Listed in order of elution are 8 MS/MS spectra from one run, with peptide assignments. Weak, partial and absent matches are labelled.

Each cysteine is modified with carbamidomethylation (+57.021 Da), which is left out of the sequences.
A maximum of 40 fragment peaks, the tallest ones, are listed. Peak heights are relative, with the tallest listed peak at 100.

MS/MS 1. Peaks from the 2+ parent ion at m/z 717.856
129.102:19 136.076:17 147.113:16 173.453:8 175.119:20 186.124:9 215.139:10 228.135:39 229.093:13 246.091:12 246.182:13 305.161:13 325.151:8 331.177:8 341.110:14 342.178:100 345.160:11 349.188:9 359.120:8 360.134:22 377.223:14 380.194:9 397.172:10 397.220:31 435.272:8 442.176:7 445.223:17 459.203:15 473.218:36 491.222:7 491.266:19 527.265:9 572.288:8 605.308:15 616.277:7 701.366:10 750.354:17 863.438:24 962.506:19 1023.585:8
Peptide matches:
#1 EDNIVIYSNNPR via the M+1 peak	90%
Fragment annotation:
mz,ion
136.076,Y immonium
175.119,y1
341.110,b3-H2O
359.120,b3
750.354,y6
863.438,y7
962.506,y8

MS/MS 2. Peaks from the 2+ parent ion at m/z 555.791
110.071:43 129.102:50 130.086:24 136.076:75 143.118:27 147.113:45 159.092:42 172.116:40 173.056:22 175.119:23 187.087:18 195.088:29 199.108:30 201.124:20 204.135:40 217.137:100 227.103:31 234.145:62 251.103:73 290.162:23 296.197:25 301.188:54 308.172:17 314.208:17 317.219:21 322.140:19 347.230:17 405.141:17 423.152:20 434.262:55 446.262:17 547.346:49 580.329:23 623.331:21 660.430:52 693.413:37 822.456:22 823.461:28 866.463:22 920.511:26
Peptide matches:
#1 MLSAYVEIGK	75%
#2 MLSAYVELGK	15%
I/L variants: identical fragment masses.
Fragment annotation (top candidate):
mz,ion
129.102,y1-H2O
130.086,y1-NH3
136.076,Y immonium
147.113,y1
204.135,y2
217.137,a2
317.219,y3
322.140,SAY internal
446.262,y4
866.463,y8

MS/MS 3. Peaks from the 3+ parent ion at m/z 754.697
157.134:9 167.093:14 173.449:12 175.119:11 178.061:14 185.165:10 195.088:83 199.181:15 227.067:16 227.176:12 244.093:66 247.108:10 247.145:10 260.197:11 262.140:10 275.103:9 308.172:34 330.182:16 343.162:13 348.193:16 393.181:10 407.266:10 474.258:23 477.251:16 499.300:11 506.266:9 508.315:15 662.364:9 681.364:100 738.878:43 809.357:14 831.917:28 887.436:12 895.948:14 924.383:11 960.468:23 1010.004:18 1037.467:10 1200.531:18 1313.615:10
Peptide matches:
#1 DQVEQWN[Deamidated]SVLDREYPNLR	99%
Fragment annotation:
mz,ion
175.119,y1
227.067,b2-NH3
244.093,b2
343.162,b3
474.258,y7 2+
499.300,y4
662.364,y5
681.364,y11 2+
738.878,y12 2+
831.917,y13 2+
887.436,y14-NH3 2+
895.948,y14 2+
960.468,y15 2+
1010.004,y16 2+

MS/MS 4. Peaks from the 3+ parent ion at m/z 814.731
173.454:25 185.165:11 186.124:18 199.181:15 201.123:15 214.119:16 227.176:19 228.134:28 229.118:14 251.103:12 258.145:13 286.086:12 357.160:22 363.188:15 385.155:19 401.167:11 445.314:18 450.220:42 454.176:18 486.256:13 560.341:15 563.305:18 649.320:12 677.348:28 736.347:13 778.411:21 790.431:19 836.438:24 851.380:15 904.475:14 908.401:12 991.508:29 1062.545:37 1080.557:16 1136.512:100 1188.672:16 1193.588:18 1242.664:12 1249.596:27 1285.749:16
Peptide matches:
#1 KIEDYSN[Deamidated]GLDIMASNLNISSEK	98%
Fragment annotation:
mz,ion
201.123,IS internal
228.134,NL internal
229.118,LD internal
251.103,YS internal
258.145,y2-H2O
363.188,y3
401.167,N[Deamidated]GLD internal
450.220,y4
486.256,b4
563.305,y5
649.320,b5
677.348,y6
736.347,b6
790.431,y7
851.380,b7
904.475,y8
908.401,b8
991.508,y9
1062.545,y10
1136.512,b10
1193.588,y11
1249.596,b11

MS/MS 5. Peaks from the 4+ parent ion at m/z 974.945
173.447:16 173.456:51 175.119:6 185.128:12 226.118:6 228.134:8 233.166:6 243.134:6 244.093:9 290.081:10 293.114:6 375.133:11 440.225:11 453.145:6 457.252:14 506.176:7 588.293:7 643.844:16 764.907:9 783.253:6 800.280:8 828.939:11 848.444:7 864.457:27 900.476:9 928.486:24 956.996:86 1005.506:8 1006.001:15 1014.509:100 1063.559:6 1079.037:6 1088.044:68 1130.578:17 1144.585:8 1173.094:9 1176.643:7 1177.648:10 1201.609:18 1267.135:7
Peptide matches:
#1 MMNEMYLCEYEGGLFN[Deamidated]GGAAQLERPNAFLMPQGR via the M+1 peak	90%
Fragment annotation:
mz,ion
175.119,y1
226.118,PQ internal
228.134,GGL internal
243.134,LE internal
244.093,NE internal
290.081,CE internal
293.114,EY internal
375.133,MNE internal
440.225,y4-NH3
453.145,CEY internal
457.252,y4
506.176,b4
588.293,y5
643.844,y11 2+
764.907,y13 2+
783.253,b6-NH3
800.280,b6
828.939,y14 2+
848.444,y7
864.457,y15 2+
928.486,y17 2+
956.996,y18 2+
1005.506,y19-H2O 2+
1006.001,y19-NH3 2+
1014.509,y19 2+
1079.037,y20-H2O 2+
1088.044,y20 2+
1130.578,y10
1144.585,y21 2+
1173.094,y22 2+
1201.609,y23 2+

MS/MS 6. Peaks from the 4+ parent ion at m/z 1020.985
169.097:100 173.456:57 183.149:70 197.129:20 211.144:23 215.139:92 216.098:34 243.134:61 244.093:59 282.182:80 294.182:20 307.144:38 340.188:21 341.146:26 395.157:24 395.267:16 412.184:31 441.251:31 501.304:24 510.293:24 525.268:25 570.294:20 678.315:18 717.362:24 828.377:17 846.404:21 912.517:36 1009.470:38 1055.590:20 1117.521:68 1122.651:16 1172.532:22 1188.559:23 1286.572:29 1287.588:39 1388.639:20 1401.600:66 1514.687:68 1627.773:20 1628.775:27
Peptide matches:
#1 EIFPIESSN[Deamidated]GDVRLEYIGYELHEAEAPLNDELECK via the M+1 peak	55%
#2 EIFPIESSNGDVRLEYIGYELHEAEAPLNDELECK via the M+2 peak	5%
A deamidated peptide is hard to tell from a heavier isotope of the unmodified one.
Fragment annotation (top candidate):
mz,ion
215.139,a2
243.134,b2
282.182,APL internal
307.144,y2
340.188,PIE internal
678.315,y5
1117.521,y9
1188.559,y10
1388.639,y12

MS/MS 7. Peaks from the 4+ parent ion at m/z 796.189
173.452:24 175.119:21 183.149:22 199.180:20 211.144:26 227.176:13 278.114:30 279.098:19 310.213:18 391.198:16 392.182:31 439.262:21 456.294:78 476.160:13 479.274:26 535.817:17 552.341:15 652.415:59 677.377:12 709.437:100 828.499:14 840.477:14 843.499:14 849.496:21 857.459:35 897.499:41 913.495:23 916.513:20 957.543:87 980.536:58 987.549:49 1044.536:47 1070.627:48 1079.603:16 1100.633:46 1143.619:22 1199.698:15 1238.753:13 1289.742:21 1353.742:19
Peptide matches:
#1 YNLKPLVEIVATGTGGVDPLVM[Oxidation]GMGPVPAIR via the M+1 peak	85%
Fragment annotation:
mz,ion
175.119,y1
183.149,PL-CO internal
211.144,PL internal
278.114,b2
310.213,PLV internal
391.198,b3
456.294,y4
479.274,b8 2+
535.817,b9 2+
552.341,PLVEI internal
652.415,y6
677.377,y13 2+
709.437,y7
828.499,b7
840.477,y8
897.499,y9
957.543,b8
980.536,y10-CH4SO
1044.536,y10
1070.627,b9
1079.603,y11-CH4SO
1289.742,y13-CH4SO
1353.742,y13

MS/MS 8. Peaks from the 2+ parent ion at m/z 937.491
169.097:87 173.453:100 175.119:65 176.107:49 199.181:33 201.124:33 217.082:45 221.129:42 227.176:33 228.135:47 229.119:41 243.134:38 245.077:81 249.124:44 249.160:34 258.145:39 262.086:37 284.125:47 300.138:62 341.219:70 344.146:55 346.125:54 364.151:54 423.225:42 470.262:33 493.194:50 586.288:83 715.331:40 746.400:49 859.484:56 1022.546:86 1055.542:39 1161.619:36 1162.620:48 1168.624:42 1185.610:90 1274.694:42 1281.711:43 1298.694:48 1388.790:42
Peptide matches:
#1 FTDEVLLNLLEYFEK via the M+1 peak	99%
Fragment annotation:
mz,ion
221.129,a2
249.124,b2
258.145,y2-H2O
341.219,LLN internal
344.146,DEV internal
346.125,TDE internal
364.151,b3
423.225,y3
470.262,NLLE internal
493.194,b4
586.288,y4
715.331,y5
1055.542,y8
1168.624,y9
1281.711,y10

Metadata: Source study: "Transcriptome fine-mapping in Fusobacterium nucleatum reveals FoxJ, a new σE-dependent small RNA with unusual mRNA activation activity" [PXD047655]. The material is from Fusobacterium nucleatum subsp. nucleatum ATCC 23726. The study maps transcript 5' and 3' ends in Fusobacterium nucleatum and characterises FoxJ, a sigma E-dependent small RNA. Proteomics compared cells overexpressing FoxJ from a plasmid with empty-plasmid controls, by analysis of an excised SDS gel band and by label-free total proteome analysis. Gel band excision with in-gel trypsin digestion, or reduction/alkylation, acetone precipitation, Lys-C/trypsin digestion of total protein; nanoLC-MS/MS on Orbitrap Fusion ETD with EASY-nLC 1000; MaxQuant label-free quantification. Conditions of this sample: strain: ATCC 23726; material: cells; genome: NZ_CP028109.1. Digestion: trypsin. Fragmentation was carried out by HCD, with Orbitrap Fusion as the instrument.